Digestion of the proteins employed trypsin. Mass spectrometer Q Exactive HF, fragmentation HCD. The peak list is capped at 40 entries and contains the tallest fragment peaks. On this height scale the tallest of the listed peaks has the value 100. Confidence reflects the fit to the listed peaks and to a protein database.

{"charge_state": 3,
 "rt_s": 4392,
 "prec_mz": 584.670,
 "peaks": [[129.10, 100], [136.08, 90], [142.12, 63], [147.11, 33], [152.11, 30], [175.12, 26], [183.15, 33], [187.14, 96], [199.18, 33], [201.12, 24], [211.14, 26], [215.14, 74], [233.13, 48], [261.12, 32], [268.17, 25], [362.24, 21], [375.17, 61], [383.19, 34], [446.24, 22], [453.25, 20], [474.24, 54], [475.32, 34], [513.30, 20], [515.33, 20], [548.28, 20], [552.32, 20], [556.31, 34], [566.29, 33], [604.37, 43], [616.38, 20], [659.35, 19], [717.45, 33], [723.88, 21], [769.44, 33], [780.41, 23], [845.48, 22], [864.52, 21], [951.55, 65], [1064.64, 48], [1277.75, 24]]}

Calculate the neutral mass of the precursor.
In daltons, 1750.988, from (m/z − 1.00728) × 3.

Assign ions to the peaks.
147.11 (y1), 362.24 (y3), 475.32 (y4), 604.37 (y5), 717.45 (y6), 864.52 (y7), 951.55 (y8), 1064.64 (y9), 1277.75 (y11), 769.44 (y13²⁺), 215.14 (b2), 129.10 (y1-H2O), 187.14 (a2), 201.12 (internal-LS), 233.13 (internal-PY-CO), 261.12 (internal-PY), 375.17 (internal-PYN), 474.24 (internal-PYNV), 136.08 (immonium Y)

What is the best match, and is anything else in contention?
LTPYNVLSFLEISKK
Match confidence: 0.99